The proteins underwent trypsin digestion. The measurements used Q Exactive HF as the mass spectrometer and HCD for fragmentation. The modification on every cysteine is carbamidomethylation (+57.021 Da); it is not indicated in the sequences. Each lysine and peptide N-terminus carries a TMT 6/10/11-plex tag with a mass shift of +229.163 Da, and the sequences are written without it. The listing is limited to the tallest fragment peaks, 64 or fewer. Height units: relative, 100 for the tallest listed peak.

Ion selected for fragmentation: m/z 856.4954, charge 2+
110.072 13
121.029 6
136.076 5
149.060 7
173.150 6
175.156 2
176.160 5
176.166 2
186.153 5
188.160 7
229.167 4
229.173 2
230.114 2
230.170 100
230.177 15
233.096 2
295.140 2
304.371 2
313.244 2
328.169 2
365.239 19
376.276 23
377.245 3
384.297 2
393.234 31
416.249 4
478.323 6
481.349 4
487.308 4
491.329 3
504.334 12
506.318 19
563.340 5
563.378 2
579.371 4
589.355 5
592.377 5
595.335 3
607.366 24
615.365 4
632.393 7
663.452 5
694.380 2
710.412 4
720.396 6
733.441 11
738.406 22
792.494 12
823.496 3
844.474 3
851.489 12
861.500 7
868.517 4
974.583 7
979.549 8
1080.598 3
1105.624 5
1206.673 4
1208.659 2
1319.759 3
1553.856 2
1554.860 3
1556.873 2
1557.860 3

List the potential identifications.
YLTMLQTQQK
Estimated confidence: 99%

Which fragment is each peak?
y1 (376.276) | y2 (504.334) | y3 (632.393) | y4 (733.441) | y5 (861.500) | y6 (974.583) | y7 (1105.624) | y8 (1206.673) | y9 (1319.759) | b1 (393.234) | b2 (506.318) | b3 (607.366) | b4 (738.406) | b5 (851.489) | b6 (979.549) | b7 (1080.598) | b8 (1208.659) | y2-NH3 (487.308) | y3-NH3 (615.365) | y5-NH3 (844.474) | b3-H2O (589.355) | b4-H2O (720.396) | a1 (365.239) | a2 (478.323) | a3 (579.371) | a4 (710.412) | a5 (823.496) | int. QT (230.114) | int. TM (233.096) | imm Y (136.076) | whole tag (230.170)